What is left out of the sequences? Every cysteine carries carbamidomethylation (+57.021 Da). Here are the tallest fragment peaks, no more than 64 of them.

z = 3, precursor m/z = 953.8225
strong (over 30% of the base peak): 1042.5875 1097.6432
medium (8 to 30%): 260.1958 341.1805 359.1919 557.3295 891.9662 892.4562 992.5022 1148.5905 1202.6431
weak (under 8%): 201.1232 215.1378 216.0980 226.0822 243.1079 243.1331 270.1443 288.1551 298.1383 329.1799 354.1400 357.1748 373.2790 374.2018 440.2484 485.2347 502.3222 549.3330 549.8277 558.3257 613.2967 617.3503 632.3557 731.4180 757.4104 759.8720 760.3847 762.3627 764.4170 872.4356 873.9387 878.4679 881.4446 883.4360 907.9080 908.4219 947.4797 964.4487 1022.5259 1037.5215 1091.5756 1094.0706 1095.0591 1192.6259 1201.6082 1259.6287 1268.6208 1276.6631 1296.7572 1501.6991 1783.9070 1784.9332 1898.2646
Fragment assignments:
- 260.1958: y_2 +IK
- 557.3295: y_5 +PAE
- 757.4104: y_7 +AE
- 1022.5259: y_9 +HQ
- 1192.6259: y_11 +GL
- 891.9662: y_16²⁺
- 1037.5215: y_18²⁺ +YQ
- 1094.0706: y_19²⁺ +L
- 1201.6082: y_21²⁺ +SQ
- 201.1232: b_2 +SL
- 288.1551: b_3 +S
- 359.1919: b_4 +A
- 947.4797: y_17-NH3²⁺
- 270.1443: b_3-H2O
- 341.1805: b_4-H2O
- 440.2484: b_5-H2O
- 298.1383: AEP internal
- 329.1799: SQL internal
Call: SLSAVSQLYQPENHLGLHQAEPAEIK (0.90)
Molecular formula: C126H199N35O41
Calculated monoisotopic mass: 2858.4563 Da
Error: -3.7 ppm
Explained intensity: 23%
Backbone bonds with an ion: 12 of 25
Protein match: Rotenone-insensitive NADH-ubiquinone oxidoreductase, mitochondrial (NDI1, P32340)
Protein positions: 143-168
Species: Saccharomyces cerevisiae
Observed mass: 2858.446 Da

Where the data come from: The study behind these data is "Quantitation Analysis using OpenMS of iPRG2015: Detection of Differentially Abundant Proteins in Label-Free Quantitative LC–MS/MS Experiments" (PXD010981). Material from Saccharomyces cerevisiae was analysed. Recorded for this sample: strain: S288c (ATCC 204508); material: tryptic digest of whole cells with spiked-in protein digests; spike-in mixture: sample 1. Protease for the digest: trypsin. Instrument: Q Exactive, HCD.